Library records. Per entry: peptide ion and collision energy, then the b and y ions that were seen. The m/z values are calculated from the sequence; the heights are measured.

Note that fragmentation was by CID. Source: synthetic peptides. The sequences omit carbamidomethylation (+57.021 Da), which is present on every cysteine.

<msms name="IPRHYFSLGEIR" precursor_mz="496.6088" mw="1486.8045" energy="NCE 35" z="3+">
<mz_array>175.12 211.14 252.66 288.20 294.18 334.19 337.70 367.25 407.72 411.23 417.25 451.24 474.27 504.30 507.78 536.29 561.29 587.35 600.81 639.34 657.35 667.37 674.38 687.87 814.44 821.45 901.47 984.51</mz_array>
<intensity_array>4 1 3 49 4 26 7 5 89 9 9 42 88 29 52 12 5 49 47 12 11 23 100 49 5 15 6 1</intensity_array>
<label>"y1+" "b2+" "b4++" "y2+" "y5++" "b5++" "y6++" "b3+" "b6++" "y7++" "y3+" "b7++" "y4+" "b4+" "b8++" "b9++" "y9++" "y5+" "b10++" "y10++" "b11++" "b5+" "y6+" "y11++" "b6+" "y7+" "b7+" "y8+"</label>
</msms>

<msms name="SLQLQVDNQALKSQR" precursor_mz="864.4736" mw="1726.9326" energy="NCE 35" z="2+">
<mz_array>303.18 329.18 390.21 442.27 472.77 518.30 530.28 570.32 579.81 631.39 643.84 669.39 700.39 702.43 713.39 764.42 784.42 820.96 830.48 898.46 944.53 1026.52 1059.55 1097.56 1158.62 1210.64 1286.68 1338.74 1399.77 1425.77 1553.83</mz_array>
<intensity_array>5 15 40 14 4 41 1 9 2 29 5 15 27 26 2 21 12 5 14 3 100 8 74 10 67 13 32 5 13 4 5</intensity_array>
<label>"y2+" "b3+" "y3+" "b4+" "y8++" "y4+" "y9++" "b5+" "y10++" "y5+" "y11++" "b6+" "y12++" "y6+" "b13++" "y13++" "b7+" "y14++" "y7+" "b8+" "y8+" "b9+" "y9+" "b10+" "y10+" "b11+" "y11+" "b12+" "y12+" "b13+" "b14+"</label>
</msms>

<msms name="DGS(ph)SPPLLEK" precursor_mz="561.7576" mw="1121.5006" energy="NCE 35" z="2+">
<mz_array>173.06 276.16 340.05 348.72 389.24 427.09 475.73 502.32 504.24 524.14 599.38 696.43 734.28 783.46 847.36 976.40</mz_array>
<intensity_array>1 12 6 4 16 52 5 2 100 2 7 52 5 11 4 1</intensity_array>
<label>"b2+" "y2+" "b3+" "y6++" "y3+" "b4+" "y8++" "y4+" "y9++" "b5+" "y5+" "y6+" "b7+" "y7+" "b8+" "b9+"</label>
</msms>

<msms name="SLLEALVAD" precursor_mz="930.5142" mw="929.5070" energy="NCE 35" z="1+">
<mz_array>514.29 617.31 627.37 726.44 730.40 797.48</mz_array>
<intensity_array>4 1 28 100 1 71</intensity_array>
<label>"b5+" "y6+" "b6+" "b7+" "y7+" "b8+"</label>
</msms>